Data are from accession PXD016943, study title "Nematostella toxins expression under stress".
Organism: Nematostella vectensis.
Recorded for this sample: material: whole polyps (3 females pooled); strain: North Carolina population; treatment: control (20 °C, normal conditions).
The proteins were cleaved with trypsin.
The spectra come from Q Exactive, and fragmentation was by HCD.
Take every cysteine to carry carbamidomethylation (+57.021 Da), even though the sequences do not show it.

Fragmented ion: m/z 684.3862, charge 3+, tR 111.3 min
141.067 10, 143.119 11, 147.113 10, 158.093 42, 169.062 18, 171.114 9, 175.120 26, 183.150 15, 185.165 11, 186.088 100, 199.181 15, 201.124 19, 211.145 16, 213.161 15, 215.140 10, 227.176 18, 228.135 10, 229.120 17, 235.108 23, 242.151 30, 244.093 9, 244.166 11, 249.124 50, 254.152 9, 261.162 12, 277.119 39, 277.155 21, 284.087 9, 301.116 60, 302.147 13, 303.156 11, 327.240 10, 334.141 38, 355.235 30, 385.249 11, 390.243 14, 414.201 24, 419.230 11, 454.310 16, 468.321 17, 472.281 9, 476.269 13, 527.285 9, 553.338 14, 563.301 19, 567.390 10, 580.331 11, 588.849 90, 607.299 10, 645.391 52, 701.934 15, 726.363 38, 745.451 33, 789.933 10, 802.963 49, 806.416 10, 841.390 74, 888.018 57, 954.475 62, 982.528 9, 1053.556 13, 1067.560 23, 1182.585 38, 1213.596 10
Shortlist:
1. FEGLDSILPPSRPSGLPLR: 0.99
Modifications: none; Chemical formula: C93H151N25O27; Precursor mass error: +7.6 ppm; Share of listed intensity explained: 33%; Bonds covered: 8 of 18; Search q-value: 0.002; Cleavage: one end was not made by the enzyme
Assignments: 175.120 y1; 588.849 y11^2; 645.391 y12^2; 701.934 y13^2; 745.451 y14^2; 802.963 y15^2; 888.018 y17^2; 277.119 b2; 334.141 b3; 158.093 y1-NH3; 580.331 y11-NH3^2; 249.124 a2